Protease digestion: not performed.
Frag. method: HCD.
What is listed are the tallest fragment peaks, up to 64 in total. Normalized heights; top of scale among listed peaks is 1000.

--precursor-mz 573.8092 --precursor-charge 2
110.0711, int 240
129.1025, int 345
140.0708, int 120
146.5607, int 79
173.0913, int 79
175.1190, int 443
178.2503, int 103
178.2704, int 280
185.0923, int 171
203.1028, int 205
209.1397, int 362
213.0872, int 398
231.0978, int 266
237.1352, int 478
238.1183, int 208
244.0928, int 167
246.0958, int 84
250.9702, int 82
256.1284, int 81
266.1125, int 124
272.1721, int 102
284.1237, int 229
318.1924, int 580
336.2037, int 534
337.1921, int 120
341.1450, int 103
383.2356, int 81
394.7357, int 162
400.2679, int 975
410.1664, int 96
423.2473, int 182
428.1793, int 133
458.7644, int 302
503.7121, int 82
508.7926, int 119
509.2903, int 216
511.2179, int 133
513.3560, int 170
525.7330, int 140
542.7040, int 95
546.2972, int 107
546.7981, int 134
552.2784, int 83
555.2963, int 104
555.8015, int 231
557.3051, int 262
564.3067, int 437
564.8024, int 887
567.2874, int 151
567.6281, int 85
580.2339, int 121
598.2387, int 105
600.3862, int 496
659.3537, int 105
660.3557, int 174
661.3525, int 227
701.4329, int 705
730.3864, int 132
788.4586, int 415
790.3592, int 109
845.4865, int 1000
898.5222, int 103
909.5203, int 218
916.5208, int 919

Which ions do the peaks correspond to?
173.0913 = int. TA | 175.1190 = y(1) | 203.1028 = a(2) | 213.0872 = b(2)-H2O | 231.0978 = b(2) | 284.1237 = b(3)-H2O | 341.1450 = b(4)-H2O | 394.7357 = y(7)(2+) | 400.2679 = y(3) | 423.2473 = y(8)(2+) | 428.1793 = b(5)-H2O | 458.7644 = y(9)(2+) | 509.2903 = y(10)(2+) | 513.3560 = y(4) | 564.8024 = p-H2O(2+) | 600.3862 = y(5) | 701.4329 = y(6) | 788.4586 = y(7) | 845.4865 = y(8) | 898.5222 = y(9)-H2O | 916.5208 = y(9)

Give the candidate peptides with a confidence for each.
ETAGSTSIPKR
Chance of being right: 0.99
Lower-ranked matches: none